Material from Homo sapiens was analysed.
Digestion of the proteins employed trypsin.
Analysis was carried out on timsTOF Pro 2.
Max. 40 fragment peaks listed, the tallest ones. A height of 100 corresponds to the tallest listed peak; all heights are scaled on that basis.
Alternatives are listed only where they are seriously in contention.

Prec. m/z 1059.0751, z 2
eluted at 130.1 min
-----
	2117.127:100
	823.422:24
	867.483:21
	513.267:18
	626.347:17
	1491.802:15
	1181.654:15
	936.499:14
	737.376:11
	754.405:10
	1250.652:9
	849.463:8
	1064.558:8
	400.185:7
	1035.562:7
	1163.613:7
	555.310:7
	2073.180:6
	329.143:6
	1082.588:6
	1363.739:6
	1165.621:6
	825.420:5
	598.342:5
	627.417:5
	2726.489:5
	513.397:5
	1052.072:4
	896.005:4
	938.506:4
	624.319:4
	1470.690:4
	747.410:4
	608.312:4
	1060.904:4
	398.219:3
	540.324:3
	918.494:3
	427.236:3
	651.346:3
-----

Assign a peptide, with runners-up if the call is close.
AQEALLQLSQVLSLM(+15.99)ETVK (prob. 0.99)

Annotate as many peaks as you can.
2117.13	prec+
823.42	y7+
867.48	b8+
513.27	b5+
626.35	b6+
1491.80	y13+
1181.65	b11+
936.50	y8+
737.38	b7-NH3+
754.41	b7+
1250.65	y11+
849.46	b8-H2O+
1064.56	b10-H2O+
400.19	b4+
1035.56	y9+
1163.61	y10+
329.14	b3+
1082.59	b10+
1363.74	y12+
918.49	y8-H2O+

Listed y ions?
y7, y8, y9, y10, y11, y12 and y13.

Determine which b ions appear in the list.
b3, b4, b5, b6, b7, b8, b10 and b11.